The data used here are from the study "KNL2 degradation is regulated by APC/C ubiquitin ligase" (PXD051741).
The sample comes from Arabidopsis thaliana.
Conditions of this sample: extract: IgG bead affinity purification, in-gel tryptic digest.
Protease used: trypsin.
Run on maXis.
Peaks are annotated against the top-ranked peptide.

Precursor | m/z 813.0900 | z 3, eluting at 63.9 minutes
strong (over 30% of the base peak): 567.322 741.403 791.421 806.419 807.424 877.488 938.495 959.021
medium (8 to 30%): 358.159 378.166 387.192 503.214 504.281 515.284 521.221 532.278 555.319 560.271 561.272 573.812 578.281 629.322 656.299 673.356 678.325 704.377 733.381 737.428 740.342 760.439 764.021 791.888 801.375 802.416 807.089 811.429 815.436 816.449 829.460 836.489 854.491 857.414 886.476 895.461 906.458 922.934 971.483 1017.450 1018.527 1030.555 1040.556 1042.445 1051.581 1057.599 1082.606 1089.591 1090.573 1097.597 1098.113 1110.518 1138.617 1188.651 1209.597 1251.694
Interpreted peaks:
- y_5+, 555.319
- y_6+, 741.403
- y_7+, 854.491
- y_9+, 1082.606
- y_13++, 760.439
- y_15++, 877.488
- y_16++, 959.021
- y_17++, 1040.556
- b_3+, 358.159
- b_4+, 521.221
- b_11++, 678.325
- y_7-H2O+, 836.489
- b_4-H2O+, 503.214
- b_9-H2O+, 1110.518
- b_10-H2O+, 1209.597
- precursor-H2O+++, 807.089
- precursor-NH3+++, 807.424
Sequences that fit:
1) EDLYYPHPLVQDILWASLHK (90%)
Matched intensity: 39%
Backbone bonds with an ion: 8 of 19
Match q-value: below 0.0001
Residues whose order the peaks leave open: E1-L3, P6-H7, P8-Q11, D12-I13, A16-K20